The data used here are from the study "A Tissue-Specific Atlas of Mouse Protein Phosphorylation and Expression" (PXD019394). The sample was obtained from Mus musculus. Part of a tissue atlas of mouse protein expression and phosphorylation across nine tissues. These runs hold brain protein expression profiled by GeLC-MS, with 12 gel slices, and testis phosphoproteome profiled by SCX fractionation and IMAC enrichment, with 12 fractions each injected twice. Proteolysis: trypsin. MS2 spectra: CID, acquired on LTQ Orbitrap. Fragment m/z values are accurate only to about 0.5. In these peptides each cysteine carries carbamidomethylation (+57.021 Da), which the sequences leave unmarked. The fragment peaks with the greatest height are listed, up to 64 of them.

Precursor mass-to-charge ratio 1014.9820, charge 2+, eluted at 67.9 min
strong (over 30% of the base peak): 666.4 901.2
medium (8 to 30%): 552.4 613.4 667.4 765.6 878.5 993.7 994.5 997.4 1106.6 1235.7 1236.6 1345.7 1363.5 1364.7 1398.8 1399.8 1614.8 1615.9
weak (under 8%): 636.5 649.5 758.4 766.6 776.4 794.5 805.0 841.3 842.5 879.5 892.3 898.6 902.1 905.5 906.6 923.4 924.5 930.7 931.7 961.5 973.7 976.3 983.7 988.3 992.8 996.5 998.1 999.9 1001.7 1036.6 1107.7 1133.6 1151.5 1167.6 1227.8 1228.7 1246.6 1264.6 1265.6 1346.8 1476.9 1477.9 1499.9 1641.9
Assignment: EVWN[+0.9840]TYELDLVNYQNK
Estimated probability: 0.98
Elemental formula: C92H133N21O31 | Calculated mass: 2027.9476 Da | Intensity explained: 70% | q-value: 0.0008 | Protein's organism: Mus musculus | Precursor neutral mass: 2027.949 Da | Order not fixed by the main ion series: E1-V2, Y13-K16
Assignments:
552.4	y4
613.4	b5-H2O
666.4	y5
667.4	y5 iso1
765.6	y6
766.6	y6 iso1
776.4	b6-H2O
794.5	b6
878.5	y7
879.5	y7 iso1
901.2	y14++
905.5	b7-H2O
923.4	b7
993.7	y8
994.5	y8 iso1
1036.6	b8
1106.6	y9
1107.7	y9 iso1
1133.6	b9-H2O
1151.5	b9
1235.7	y10
1236.6	y10 iso1
1246.6	b10-H2O
1264.6	b10
1265.6	b10 iso1
1345.7	b11-H2O
1398.8	y11
1399.8	y11 iso1
1477.9	b12
1499.9	y12
1614.8	y13
1615.9	y13 iso1